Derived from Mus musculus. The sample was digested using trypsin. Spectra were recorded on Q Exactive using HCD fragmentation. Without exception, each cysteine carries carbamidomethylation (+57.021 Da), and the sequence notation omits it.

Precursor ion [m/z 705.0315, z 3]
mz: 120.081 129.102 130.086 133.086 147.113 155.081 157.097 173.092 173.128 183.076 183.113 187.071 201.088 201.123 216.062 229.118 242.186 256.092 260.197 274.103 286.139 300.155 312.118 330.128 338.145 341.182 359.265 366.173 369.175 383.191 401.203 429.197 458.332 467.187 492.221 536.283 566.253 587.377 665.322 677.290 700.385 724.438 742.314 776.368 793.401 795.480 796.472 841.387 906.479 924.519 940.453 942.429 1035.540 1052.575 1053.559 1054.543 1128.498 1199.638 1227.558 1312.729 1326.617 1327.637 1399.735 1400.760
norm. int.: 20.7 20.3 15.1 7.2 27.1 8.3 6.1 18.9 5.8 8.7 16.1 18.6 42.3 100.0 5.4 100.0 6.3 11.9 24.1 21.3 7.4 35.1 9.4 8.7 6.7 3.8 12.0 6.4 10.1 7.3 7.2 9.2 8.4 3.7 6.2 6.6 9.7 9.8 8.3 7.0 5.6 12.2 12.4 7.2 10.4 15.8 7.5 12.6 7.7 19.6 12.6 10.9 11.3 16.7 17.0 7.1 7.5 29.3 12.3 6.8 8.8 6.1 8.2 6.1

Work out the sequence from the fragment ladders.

The neutral mass calculated from the precursor m/z 705.0315 and charge 3+ is 2112.073 Da.

The y ladder begins at 19.018 (water plus a proton) and is read from the C-terminus:
y1 147.113: +128.095 = K
y2 260.197: +113.084 = L/I
y3 359.265: +99.068 = V
y4 458.332: +99.067 = V
y5 587.377: +129.045 = E
y6 724.438: +137.061 = H
y7 795.480: +71.042 = A
y8 924.519: +129.039 = E
y9 1052.575: +128.056 = Q
y10 1199.638: +147.063 = F
y11 1312.729: +113.091 = L/I
Delta mass, final y ion to intact peptide (MH+): 800.35 = residues left unassigned

From the N-terminus, the b series, with one proton (1.007) as its origin:
b2 229.118: +228.111 = maybe D + L/I, or E + V, or M + P; order not shown
b3 300.155: +71.037 = A
b4 429.197: +129.042 = E

The complement of y 1312.729 lies 372.16 from b 429.197: maybe W + W

That gives (228.111 Da)AE(372.16 Da)LFQEAHEVVLK; these steps do not settle the rest. I and L are not distinguished.

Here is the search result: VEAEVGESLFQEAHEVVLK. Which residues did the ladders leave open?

Gap 228.111 -> VE (228.111)
Gap 372.16 -> VGES (372.164)
Peptide mass: 2112.074 Da (calculated).

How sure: 99%
Matched peaks: 120.08: immonium F | 129.10: y1-H2O+ | 130.09: y1-NH3+ | 147.11: y1+ | 157.10: VG internal | 173.09: EA-CO internal | 183.08: EA-H2O internal | 187.07: GE internal | 201.09: EA internal | 201.12: a2+ | 229.12: b2+ | 242.19: y2-H2O+ | 256.09: GES-H2O internal | 260.20: y2+ | 274.10: GES internal | 286.14: EVG internal | 300.16: b3+ | 312.12: EAE-H2O internal | 330.13: EAE internal | 338.15: EAH internal | 359.27: y3+ | 401.20: a4+ | 429.20: b4+ | 458.33: y4+ | 467.19: EAHE internal | 587.38: y5+ | 700.39: y12++ | 724.44: y6+ | 795.48: y7+ | 924.52: y8+ | 1035.54: y9-NH3+ | 1052.58: y9+ | 1199.64: y10+ | 1312.73: y11+